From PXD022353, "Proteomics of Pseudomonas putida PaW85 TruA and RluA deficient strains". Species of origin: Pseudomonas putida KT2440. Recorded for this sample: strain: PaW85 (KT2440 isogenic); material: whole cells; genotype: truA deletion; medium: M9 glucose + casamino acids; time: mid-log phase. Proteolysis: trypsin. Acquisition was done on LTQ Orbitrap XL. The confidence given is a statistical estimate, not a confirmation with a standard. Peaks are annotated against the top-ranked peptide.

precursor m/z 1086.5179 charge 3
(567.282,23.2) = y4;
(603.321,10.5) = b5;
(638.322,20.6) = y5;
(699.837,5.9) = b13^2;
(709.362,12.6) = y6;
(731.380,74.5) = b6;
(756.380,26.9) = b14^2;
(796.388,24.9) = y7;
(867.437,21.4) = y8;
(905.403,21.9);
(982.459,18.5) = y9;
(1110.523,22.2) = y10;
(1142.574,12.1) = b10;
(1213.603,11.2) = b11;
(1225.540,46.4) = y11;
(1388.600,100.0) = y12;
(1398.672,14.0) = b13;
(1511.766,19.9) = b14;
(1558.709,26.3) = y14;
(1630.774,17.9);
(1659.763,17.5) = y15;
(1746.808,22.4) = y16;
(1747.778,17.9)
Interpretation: RLFGEQPQADAGQLSTGIYDQDASAATYQR
Conf.: 0.99
Not ruled out: n/a
Elemental formula: C139H213N41O50
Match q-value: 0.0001